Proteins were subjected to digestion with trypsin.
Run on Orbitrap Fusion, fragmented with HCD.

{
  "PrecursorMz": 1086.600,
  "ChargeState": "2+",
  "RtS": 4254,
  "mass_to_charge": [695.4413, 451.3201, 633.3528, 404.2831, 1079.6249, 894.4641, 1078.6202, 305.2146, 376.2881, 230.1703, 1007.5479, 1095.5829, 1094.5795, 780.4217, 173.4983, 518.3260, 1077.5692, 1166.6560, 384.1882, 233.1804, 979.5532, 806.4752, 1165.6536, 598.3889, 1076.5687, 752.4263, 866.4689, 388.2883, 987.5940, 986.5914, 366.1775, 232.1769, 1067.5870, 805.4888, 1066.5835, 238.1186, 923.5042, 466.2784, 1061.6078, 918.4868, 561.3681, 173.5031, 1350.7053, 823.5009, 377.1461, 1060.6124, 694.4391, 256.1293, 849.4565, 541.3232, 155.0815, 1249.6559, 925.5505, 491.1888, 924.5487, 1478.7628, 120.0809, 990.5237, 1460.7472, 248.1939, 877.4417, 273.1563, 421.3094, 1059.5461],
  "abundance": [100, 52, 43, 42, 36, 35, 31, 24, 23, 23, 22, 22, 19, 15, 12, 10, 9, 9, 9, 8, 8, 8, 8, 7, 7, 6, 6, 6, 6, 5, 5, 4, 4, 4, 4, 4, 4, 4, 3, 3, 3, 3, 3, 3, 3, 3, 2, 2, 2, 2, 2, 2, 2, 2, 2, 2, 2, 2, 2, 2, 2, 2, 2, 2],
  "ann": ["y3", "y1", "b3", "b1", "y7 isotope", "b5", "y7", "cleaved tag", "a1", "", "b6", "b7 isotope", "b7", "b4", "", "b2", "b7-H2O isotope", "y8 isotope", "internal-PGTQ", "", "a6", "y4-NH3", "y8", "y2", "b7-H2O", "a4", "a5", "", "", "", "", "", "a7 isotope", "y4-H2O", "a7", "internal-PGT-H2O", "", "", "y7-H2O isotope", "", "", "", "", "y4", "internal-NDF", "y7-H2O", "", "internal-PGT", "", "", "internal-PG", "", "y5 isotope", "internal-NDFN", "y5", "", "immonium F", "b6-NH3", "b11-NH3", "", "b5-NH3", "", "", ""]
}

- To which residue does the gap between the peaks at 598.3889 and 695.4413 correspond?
  For a gap of 97.0524, the match is proline (P), with residue mass 97.0528.

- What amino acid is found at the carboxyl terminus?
  Lysine (K)

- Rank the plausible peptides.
  [+304.2071]-VNDFNLSPGTQPFK[+304.2071]
Conf.: confident, 99%

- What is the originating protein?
  Eukaryotic translation initiation factor 2A (Eif2a, A0A8I6GH40), residues 217 to 230.